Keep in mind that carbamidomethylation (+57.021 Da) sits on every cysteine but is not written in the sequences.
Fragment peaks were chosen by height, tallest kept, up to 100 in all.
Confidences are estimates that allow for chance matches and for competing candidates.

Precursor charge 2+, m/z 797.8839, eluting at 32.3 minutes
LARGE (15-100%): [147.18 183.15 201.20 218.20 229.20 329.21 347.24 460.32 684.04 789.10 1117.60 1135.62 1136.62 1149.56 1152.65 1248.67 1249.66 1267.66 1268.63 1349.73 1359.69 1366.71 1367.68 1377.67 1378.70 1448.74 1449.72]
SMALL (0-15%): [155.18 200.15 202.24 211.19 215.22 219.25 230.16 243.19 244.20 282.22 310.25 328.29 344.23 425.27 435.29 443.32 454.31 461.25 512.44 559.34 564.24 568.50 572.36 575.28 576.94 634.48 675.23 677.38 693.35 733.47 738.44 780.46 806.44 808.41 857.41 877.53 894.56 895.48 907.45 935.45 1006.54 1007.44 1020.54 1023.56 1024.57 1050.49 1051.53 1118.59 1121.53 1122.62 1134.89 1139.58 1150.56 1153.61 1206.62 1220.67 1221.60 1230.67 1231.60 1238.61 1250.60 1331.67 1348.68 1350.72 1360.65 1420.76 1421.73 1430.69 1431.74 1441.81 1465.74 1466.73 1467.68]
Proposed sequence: EVVDEERYDIEAK [very high, 99%]
Modifications: none | Molecular formula: C68H107N17O27 | Monoisotopic mass: 1593.7522 Da | Bond coverage: 12 of 12 | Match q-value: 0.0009 | Species: Homo sapiens | Measured neutral mass: 1593.753 Da | Cleavage: one end was not made by the enzyme
Matched peaks: 147.18 y1+, 200.15 y2-H2O+, 201.20 a2+, 211.19 b2-H2O+, 218.20 y2+, 229.20 b2+, 310.25 b3-H2O+, 328.29 b3+, 329.21 y3-H2O+, 347.24 y3+, 425.27 b4-H2O+, 460.32 y4+, 461.25 y4+ iso1, 512.44 y8++, 572.36 b5+, 575.28 y5+, 576.94 y9++, 634.48 y10++, 684.04 y11++, 733.47 y12++, 738.44 y6+, 789.10 precursor-H2O++, 857.41 b7+, 877.53 y7-NH3+, 894.56 y7+, 895.48 y7+ iso1, 1006.54 y8-NH3+, 1007.44 y8-NH3+ iso1, 1020.54 b8+, 1023.56 y8+, 1024.57 y8+ iso1, 1117.60 b9-H2O+, 1118.59 b9-H2O+ iso1, 1135.62 b9+, 1136.62 b9+ iso1, 1152.65 y9+, 1153.61 y9+ iso1, 1220.67 a10+, 1230.67 b10-H2O+, 1248.67 b10+, 1267.66 y10+, 1268.63 y10+ iso1, 1348.68 y11-H2O+, 1349.73 y11-NH3+ or a11+, 1359.69 b11-H2O+, 1366.71 y11+, 1367.68 y11+ iso1, 1377.67 b11+, 1378.70 b11+ iso1, 1420.76 a12+, 1430.69 b12-H2O+, 1448.74 b12+, 1449.72 b12+ iso1, 1465.74 y12+

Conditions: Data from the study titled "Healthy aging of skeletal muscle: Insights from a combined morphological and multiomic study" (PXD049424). Sample source (organism): Homo sapiens. Conditions of this sample: material: skeletal muscle biopsy; clinical group: healthy (no neuromuscular disorder); extract: whole tissue protein lysate, tryptic digest. Enzyme used for proteolysis: trypsin. The spectra come from Orbitrap Fusion Lumos, and fragmentation was by HCD. Fragment tolerance: 0.5 m/z.